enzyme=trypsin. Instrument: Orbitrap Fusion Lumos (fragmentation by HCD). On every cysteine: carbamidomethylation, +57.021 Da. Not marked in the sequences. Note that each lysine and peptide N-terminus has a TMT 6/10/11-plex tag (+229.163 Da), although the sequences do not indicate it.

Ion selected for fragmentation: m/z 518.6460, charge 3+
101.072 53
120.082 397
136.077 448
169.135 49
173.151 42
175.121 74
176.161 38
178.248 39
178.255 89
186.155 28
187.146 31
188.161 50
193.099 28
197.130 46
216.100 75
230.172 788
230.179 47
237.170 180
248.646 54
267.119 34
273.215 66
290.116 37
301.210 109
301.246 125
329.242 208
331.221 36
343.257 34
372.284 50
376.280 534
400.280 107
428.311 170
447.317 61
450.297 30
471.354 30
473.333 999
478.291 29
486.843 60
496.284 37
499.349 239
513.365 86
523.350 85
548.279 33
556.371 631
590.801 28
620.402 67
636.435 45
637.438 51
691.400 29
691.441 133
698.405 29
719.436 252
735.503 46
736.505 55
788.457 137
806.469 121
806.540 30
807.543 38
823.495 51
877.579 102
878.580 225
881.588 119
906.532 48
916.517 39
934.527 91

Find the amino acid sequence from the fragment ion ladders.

The precursor appears at m/z 518.6460 with charge 3+; its neutral mass is 1552.916 Da.

y ladder (C-terminus first), start = water + proton (19.018):
y1 376.280: +357.262 = K(+229.16)
y2 473.333: +97.053 = P
y3 620.402: +147.069 = F
Subtract the last y ion from the whole peptide (MH+): 933.52 = a gap of unknown composition

b-ion series, N-terminus onward, starting at 1.007 (a proton):
b1 329.242: +328.235 = V with the terminal +229.16
b2 428.311: +99.069 = V
b3 499.349: +71.038 = A
b4 556.371: +57.022 = G
b5 719.436: +163.065 = Y
b6 806.469: +87.033 = S
b7 934.527: +128.058 = Q
Gap from the last b ion to MH+ - H2O: 601.39 = a gap of unknown composition

The match is the peptide VVAGYSQFPK. Its calculated mass is 1552.902 Da.

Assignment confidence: 99%
Fragment matches: 101.072 [immonium Q]; 120.082 [immonium F]; 136.077 [immonium Y]; 216.100 [int SQ]; 230.172 [cleaved tag]; 237.170 [y2^2]; 301.246 [a1]; 329.242 [b1]; 376.280 [y1]; 428.311 [b2]; 471.354 [a3]; 473.333 [y2]; 499.349 [b3]; 556.371 [b4]; 620.402 [y3]; 691.441 [a5]; 719.436 [b5]; 788.457 [b6-H2O]; 806.469 [b6]; 906.532 [a7]; 916.517 [b7-H2O]; 934.527 [b7]